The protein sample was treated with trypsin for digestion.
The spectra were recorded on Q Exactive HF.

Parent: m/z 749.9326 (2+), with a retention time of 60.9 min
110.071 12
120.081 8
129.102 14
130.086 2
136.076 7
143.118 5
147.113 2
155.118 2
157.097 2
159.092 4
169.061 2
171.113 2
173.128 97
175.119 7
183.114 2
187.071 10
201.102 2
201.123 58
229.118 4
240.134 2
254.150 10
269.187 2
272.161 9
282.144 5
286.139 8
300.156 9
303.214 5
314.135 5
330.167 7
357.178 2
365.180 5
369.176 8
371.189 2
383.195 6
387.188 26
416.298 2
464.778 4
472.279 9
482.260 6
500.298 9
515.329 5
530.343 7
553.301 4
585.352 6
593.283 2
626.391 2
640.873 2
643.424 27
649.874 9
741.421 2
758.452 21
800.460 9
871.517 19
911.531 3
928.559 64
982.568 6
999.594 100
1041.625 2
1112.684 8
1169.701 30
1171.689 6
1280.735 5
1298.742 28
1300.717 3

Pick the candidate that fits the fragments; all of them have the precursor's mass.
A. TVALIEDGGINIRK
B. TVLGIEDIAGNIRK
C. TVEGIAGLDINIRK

Option C, TVEGIAGLDINIRK.

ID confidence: confident
Annotation:
y1 147.113
y2 303.214
y3 416.298
y4 530.343
y5 643.424
y6 758.452
y8 928.559
y8²⁺ 464.778
y9 999.594
y9²⁺ 500.298
y10 1112.684
y11 1169.701
y11²⁺ 585.352
y12 1298.742
y12²⁺ 649.874
b2 201.123
b3 330.167
b4 387.188
b8 741.421
y1-H2O 129.102
y1-NH3 130.086
y8-NH3 911.531
y9-NH3 982.568
y12-H2O 1280.735
y12-H2O²⁺ 640.873
b2-H2O 183.114
b4-H2O 369.176
b5-H2O 482.260
b6-H2O 553.301
a2 173.128
int GI-CO 143.118
int EG-H2O 169.061
int GI 171.113
int EG 187.071
int VE 229.118
int EGI-H2O 282.144
int VEG 286.139
int EGI 300.156
int AGLD 357.178